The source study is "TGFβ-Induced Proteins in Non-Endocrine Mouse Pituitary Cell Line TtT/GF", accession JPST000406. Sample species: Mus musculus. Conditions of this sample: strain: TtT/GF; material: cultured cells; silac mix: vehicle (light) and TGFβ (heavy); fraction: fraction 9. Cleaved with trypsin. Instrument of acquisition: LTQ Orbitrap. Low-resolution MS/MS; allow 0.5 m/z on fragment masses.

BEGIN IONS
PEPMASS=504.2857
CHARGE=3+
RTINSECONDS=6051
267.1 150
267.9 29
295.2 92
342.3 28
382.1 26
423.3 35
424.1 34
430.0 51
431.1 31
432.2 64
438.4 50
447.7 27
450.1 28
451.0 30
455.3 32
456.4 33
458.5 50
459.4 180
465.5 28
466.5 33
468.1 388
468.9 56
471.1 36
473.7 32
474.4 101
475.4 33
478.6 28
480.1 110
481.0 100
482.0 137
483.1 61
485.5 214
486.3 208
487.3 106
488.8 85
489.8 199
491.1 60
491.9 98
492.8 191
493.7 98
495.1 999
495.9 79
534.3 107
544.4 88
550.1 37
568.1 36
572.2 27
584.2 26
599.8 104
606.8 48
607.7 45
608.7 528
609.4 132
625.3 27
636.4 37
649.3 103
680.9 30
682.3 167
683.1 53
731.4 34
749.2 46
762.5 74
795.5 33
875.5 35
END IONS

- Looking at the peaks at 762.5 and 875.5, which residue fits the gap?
  Gap 113.0: leucine or isoleucine (L/I), residue mass 113.1.

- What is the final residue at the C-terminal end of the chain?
  Lysine (K).

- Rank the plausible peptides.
  FFEVILIDPFHK(+6.02) (99%)

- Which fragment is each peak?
  534.3 [y4], 649.3 [y5 +D], 762.5 [y6 +I], 875.5 [y7 +L], 495.1 [y8^2 +I], 544.4 [y9^2 +V], 608.7 [y10^2 +E], 682.3 [y11^2 +F], 295.2 [b2 +FF], 636.4 [b5 +EVI], 599.8 [y10-H2O^2], 267.1 [a2]

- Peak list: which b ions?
  b2 and b5.